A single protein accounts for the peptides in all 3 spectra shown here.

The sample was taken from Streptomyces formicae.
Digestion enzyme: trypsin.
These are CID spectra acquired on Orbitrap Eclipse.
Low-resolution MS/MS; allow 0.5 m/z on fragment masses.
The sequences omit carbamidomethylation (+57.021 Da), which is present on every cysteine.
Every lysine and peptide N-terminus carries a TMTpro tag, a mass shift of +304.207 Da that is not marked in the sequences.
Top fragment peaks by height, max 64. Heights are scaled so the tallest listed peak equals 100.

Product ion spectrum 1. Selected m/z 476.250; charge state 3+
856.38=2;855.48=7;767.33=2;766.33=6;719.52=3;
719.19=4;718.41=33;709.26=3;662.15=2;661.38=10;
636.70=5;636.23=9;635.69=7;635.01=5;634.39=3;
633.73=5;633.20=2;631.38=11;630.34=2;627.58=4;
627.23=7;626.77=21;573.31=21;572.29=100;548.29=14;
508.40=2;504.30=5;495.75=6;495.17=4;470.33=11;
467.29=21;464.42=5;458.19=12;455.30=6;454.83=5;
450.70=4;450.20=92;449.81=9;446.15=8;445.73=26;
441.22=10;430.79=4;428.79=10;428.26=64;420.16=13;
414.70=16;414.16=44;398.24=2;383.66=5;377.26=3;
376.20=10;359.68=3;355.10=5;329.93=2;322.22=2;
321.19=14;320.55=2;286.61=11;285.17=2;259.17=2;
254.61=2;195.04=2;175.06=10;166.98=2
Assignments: y1 175.06, y5 572.29, y5^2+ 286.61, y6 709.26, y6^2+ 355.10, y7 766.33, y7^2+ 383.66, y9^2+ 504.30, b1 420.16, b2 548.29, b3 661.38, b4 718.41, b5 855.48, b5^2+ 428.26, b9^2+ 626.77, y4-NH3 458.19, precursor-H2O^3+ 470.33, y5 13C 573.31, y7 13C 767.33, b5 13C 856.38
Peptide call: DQIGHPGQDR, 0.99

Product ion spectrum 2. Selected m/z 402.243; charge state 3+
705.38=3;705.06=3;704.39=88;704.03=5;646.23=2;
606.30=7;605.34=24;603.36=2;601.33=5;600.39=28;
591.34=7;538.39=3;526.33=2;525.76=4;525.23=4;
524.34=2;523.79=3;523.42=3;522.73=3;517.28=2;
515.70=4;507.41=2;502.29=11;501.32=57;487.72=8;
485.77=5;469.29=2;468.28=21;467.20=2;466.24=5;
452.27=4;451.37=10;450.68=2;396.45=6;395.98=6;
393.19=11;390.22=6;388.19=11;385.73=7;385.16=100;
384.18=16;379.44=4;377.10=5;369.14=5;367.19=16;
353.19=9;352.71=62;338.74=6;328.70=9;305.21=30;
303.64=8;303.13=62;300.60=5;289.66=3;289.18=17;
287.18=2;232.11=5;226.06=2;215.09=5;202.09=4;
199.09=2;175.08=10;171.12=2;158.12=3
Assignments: y1 175.08, y4 501.32, y5 600.39, b1 468.28, b2 605.34, b2^2+ 303.13, b3 704.39, b3^2+ 352.71, b5^2+ 466.24, y1-NH3 158.12, y3-H2O 384.18, b4-H2O^2+ 393.19, b1 13C 469.29, y4 13C 502.29, y5 13C 601.33, b2 13C 606.30
Peptide call: YHVVQVR, 0.99

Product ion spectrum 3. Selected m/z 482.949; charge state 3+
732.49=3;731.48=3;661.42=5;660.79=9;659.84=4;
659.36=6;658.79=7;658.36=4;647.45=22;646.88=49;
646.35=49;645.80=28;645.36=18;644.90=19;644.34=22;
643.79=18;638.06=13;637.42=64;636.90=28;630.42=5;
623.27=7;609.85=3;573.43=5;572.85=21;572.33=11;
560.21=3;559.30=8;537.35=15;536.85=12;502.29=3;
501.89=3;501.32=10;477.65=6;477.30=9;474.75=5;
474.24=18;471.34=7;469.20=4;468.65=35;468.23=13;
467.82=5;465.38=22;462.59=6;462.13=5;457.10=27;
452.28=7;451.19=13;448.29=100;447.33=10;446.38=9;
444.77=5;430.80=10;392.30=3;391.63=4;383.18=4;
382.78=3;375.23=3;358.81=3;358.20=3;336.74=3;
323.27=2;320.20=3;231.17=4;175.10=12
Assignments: y1 175.10, y3 375.23, y4 446.38, y5 559.30, y6 630.42, y7 731.48, y9^2+ 465.38, b6^2+ 444.77, b8^2+ 536.85, b9^2+ 572.33, b10^2+ 636.90, b7^2+ or b2-NH3 501.32, precursor-H2O^3+ 477.30, y5 13C 560.21
Peptide call: RGPTTALAAER, 0.99

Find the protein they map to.
Protein kinase domain-containing protein (KY5_4863, A0A291QDU4).

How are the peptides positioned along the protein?
DQIGHPGQDR (263-272), RGPTTALAAER (421-431), YHVVQVR (859-865).

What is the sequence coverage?
3%, that is 28 of 889 residues.